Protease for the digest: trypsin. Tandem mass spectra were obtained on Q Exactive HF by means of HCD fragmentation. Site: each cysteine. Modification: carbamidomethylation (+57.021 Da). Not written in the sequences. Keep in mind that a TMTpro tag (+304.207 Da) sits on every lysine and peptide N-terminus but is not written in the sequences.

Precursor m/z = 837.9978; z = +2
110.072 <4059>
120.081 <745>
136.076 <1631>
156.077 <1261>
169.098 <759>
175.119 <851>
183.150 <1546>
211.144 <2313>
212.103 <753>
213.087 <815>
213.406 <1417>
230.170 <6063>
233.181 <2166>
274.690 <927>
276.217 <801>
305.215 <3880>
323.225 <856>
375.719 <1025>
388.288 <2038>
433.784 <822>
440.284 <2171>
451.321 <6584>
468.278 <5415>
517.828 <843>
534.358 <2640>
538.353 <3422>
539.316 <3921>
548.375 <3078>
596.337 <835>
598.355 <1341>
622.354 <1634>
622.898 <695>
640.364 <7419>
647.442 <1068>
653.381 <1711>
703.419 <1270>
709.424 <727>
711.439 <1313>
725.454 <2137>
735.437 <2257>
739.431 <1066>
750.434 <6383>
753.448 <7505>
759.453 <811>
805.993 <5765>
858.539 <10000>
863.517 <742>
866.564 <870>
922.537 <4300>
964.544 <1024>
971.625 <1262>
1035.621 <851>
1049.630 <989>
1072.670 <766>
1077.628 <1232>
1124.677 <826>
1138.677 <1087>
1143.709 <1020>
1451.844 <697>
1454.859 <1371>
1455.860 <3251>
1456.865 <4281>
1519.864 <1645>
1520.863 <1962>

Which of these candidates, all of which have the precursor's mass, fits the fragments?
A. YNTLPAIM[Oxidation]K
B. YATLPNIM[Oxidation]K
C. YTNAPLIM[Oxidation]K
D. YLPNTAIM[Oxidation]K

The answer is B, YATLPNIM[Oxidation]K. The b and y ion matches total 6 for A, 11 for B, 6 for C and 6 for D.

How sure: 90%
Marked peaks:
451.321 y1
598.355 y2
711.439 y3
922.537 y5
1035.621 y6
468.278 b1
539.316 b2
640.364 b3
753.448 b4
964.544 b6
1077.628 b7
534.358 y2-CH4SO
647.442 y3-CH4SO
858.539 y5-CH4SO
971.625 y6-CH4SO
1072.670 y7-CH4SO
1143.709 y8-CH4SO
622.354 b3-H2O
735.437 b4-H2O
440.284 a1
725.454 a4
1049.630 a7
805.993 prec-CH4SO 2+
136.076 Imm-Y
305.215 whole tag